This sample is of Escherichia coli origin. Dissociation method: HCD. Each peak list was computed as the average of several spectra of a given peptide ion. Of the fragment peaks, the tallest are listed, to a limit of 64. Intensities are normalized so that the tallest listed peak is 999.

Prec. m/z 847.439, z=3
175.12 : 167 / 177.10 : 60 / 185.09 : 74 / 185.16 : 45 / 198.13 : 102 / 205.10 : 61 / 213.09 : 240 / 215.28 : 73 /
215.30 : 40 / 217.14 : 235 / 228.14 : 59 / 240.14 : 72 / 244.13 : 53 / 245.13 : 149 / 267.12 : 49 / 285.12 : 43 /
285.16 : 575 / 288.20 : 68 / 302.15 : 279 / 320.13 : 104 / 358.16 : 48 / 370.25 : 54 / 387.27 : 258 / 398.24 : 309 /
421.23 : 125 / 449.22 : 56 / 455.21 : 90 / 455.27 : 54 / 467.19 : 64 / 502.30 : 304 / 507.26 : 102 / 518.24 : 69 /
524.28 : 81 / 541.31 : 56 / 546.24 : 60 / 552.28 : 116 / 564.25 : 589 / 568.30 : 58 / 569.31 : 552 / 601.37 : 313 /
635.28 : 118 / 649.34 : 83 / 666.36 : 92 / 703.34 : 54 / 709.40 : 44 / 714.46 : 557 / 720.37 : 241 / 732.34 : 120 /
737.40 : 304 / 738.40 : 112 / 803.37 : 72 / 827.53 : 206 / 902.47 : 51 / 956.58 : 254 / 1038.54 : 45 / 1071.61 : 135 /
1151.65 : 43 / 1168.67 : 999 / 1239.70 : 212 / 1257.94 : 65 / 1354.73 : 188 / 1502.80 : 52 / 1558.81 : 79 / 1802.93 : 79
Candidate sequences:
1. (cm)-LNIGNPAPFGFDAPDEILVDVIR 0.99
Elemental formula: C116H178N28O36 | Theoretical neutral mass: 2539.2959 Da | Bonds covered: 13 of 22 | From protein: Glutamate-pyruvate aminotransferase AlaA (alaA, P0A959) | Protein positions: 38-60 | Protein's organism: Escherichia coli | Order not shown by the fragments: L1-F9, G10-F11
Assignments: 175.12 = y1, 177.10 = int FG-CO, 185.09 = int PD-CO, 205.10 = int FG, 213.09 = int PD, 217.14 = int PF-CO, 228.14 = int NI, 245.13 = int PF, 285.16 = int NIG, 288.20 = y2, 302.15 = int PFG, 320.13 = int GFD, 358.16 = int DEI, 370.25 = y3-NH3, 387.27 = y3, 449.22 = int PFGF, 455.21 = int PDEI, 467.19 = int FGFD, 502.30 = y4, 552.28 = b5-H2O, 564.25 = int PFGFD, 568.30 = int PDEIL, 601.37 = y5, 635.28 = int PFGFDA, 649.34 = b6-H2O, 714.46 = y6, 720.37 = b7-H2O, 827.53 = y7, 956.58 = y8, 1071.61 = y9, 1151.65 = y10-NH3, 1168.67 = y10, 1239.70 = y11, 1354.73 = y12, 1558.81 = y14